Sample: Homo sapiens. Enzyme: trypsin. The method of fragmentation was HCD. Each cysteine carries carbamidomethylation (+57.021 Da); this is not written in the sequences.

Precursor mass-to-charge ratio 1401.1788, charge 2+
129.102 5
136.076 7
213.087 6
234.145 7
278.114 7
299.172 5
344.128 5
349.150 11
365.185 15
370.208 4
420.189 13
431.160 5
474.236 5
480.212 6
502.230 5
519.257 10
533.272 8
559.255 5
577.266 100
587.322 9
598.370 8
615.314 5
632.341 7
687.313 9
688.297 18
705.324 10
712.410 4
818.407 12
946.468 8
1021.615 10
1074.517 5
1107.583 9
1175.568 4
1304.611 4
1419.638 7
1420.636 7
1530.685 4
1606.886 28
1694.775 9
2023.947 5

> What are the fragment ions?
129.102: y1-H2O, 136.076: immonium Y, 213.087: int PD, 234.145: y2, 278.114: int YN, 299.172: int NAL, 344.128: int PDM, 349.150: int AYN, 365.185: y3, 370.208: int QQL, 420.189: int AYNA, 431.160: int PDMS, 480.212: y4, 502.230: b5-NH3, 519.257: b5, 559.255: y5-H2O, 577.266: y5, 615.314: b6-NH3, 632.341: b6, 687.313: y6-H2O, 688.297: y6-NH3, 705.324: y6, 818.407: y7, 946.468: y8, 1074.517: y9, 1107.583: b10, 1175.568: y10, 1304.611: y11, 1419.638: y12, 1420.636: y12 isotope, 1530.685: y13-NH3, 1694.775: y14

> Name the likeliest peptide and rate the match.
VAYNALFTNLFQDETQQLQPDMSK
How sure: very high, 99%
Other candidates: nothing close